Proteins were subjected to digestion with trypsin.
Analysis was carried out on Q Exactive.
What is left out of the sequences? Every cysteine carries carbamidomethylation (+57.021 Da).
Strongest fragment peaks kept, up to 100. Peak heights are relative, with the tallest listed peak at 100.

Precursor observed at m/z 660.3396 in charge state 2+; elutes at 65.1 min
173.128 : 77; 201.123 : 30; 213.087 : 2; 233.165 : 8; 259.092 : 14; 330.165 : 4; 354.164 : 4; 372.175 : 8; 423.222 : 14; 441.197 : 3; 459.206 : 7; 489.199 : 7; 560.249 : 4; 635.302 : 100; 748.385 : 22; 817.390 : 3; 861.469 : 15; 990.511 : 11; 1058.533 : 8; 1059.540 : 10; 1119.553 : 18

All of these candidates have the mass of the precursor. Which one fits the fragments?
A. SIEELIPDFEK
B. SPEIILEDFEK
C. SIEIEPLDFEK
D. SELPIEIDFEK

Selected: A, SIEELIPDFEK. Matched ions (b and y): 9 for A, 1 for B, 6 for C and 3 for D.

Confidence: secure, 99%
Assignments: 635.302 -> y5, 173.128 -> a2, 201.123 -> b2, 748.385 -> y6, 1119.553 -> y9, 861.469 -> y7, 423.222 -> y3, 259.092 -> internal-EE, 990.511 -> y8, 372.175 -> internal-IEE, 459.206 -> b4, 489.199 -> internal-PDFE, 354.164 -> internal-IEE-18, 330.165 -> b3, 441.197 -> b4-18, 213.087 -> internal-PD